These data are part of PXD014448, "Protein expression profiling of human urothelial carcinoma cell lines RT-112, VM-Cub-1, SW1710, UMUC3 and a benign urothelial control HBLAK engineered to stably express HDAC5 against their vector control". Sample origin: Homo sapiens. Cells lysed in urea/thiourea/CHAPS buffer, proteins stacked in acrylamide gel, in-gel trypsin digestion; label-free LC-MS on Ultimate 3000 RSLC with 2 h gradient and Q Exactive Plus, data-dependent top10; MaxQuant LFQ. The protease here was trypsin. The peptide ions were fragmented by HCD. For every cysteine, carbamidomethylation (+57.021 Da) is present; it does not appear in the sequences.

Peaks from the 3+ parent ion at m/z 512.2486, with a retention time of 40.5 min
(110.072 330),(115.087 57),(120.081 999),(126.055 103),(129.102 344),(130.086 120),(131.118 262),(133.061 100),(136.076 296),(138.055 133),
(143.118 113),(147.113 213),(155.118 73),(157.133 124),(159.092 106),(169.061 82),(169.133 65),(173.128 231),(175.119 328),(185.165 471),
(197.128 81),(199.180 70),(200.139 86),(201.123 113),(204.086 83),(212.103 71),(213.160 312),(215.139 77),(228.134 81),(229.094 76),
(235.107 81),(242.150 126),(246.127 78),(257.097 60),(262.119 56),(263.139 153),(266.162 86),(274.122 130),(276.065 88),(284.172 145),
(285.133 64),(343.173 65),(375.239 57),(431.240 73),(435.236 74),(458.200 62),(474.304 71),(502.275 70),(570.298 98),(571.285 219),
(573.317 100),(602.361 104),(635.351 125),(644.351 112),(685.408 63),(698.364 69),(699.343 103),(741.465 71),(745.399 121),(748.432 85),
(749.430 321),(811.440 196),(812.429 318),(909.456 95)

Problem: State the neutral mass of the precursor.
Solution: With 1.00728 as the proton mass, (m/z − 1.00728) × 3 = 1533.724 Da.

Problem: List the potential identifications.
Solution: EGDFNNLTAAAFHK
How sure: 99%
Runners-up: none in contention

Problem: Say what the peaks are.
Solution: {"y1": 147.113, "y2": 284.172, "y3": 431.240, "y4": 502.275, "y5": 573.317, "y6": 644.351, "y7": 745.399, "y1-18": 129.102, "y1-17": 130.086, "y2-18": 266.162, "b2-18": 169.061, "Imm-H": 110.072, "Imm-F": 120.081}